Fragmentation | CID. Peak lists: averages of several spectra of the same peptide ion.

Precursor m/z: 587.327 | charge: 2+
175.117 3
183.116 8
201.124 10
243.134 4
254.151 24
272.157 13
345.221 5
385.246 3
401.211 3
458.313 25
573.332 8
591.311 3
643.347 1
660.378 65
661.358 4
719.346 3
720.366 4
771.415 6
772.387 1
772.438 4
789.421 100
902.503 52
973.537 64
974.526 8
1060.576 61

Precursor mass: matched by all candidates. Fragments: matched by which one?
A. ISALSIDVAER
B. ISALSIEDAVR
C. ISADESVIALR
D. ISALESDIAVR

Option D: ISALESDIAVR.

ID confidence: 0.99
Peak labels: 175.117: y1 | 345.221: y3 | 458.313: y4 | 573.332: y5 | 660.378: y6 | 789.421: y7 | 902.503: y8 | 973.537: y9 | 1060.576: y10 | 201.124: b2 | 272.157: b3 | 385.246: b4 | 643.347: y6-NH3 | 771.415: y7-H2O | 772.387: y7-NH3 | 183.116: b2-H2O | 254.151: b3-H2O | 243.134: int. LE | 401.211: int. SALE | 974.526: y9 isotope